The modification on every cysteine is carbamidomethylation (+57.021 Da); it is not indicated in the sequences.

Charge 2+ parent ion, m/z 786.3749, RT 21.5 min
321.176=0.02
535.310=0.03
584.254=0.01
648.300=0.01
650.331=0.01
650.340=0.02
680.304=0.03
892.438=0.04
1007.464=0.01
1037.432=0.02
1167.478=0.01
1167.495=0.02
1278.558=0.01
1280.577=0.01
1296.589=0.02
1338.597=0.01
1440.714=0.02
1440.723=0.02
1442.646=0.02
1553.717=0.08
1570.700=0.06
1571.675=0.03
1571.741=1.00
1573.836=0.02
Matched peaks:
| m/z | ion |
|---|---|
| 1571.741 | parent |
| 892.438 | y8 |
| 680.304 | b5 |
| 535.310 | y5 |
| 1037.432 | b8 |
| 321.176 | y3 |
| 1167.495 | y10 |
| 1007.464 | y9 |
| 1280.577 | y11 |
| 650.331 | y6 |
| 1338.597 | b11 |
| 584.254 | y10++ |
Leading candidate: KYICDNQDTISSK, 0.90
Elemental formula: C65H106N18O25S
Cleavages seen: 8 of 12
Protein: Albumin (ALB, P02769)
Neutral mass: 1570.735 Da

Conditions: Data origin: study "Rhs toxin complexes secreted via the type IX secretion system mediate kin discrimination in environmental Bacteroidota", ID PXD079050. The biological source of the sample is Chryseobacterium nematophagum. Sample details: material: culture supernatant (secreted proteins); time: overnight culture; extract: TCA precipitation. The digestion used trypsin. The experiment used timsTOF HT as its mass spectrometer.